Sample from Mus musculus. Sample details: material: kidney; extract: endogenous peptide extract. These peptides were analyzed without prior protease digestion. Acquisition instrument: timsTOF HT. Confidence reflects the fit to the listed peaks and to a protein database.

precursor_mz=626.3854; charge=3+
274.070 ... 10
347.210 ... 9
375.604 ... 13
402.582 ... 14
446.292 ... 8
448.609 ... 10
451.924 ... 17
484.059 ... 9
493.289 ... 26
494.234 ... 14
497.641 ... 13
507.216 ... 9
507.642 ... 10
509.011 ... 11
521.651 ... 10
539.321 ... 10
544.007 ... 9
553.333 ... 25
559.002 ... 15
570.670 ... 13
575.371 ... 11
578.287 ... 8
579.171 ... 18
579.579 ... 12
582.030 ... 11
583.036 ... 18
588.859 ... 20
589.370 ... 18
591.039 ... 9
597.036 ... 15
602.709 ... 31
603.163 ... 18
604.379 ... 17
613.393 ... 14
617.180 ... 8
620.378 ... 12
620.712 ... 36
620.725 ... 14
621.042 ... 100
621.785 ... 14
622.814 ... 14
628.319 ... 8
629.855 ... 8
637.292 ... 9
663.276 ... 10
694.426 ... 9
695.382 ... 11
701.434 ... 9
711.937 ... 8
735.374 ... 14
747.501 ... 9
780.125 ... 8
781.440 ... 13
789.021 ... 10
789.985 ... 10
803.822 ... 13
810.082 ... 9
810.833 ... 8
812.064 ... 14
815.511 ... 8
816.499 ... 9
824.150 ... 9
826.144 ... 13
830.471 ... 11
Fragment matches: b6^2 347.210, b10^2 588.859, prec-H2O^3 620.378, prec-NH3^3 620.712, b12-H2O^2 694.426, y6 701.434, y7 830.471
Assignment: [Acetyl]-AGLPRRIIKETQRLLA
Match probability: 60%
Measured neutral mass: 1876.134 Da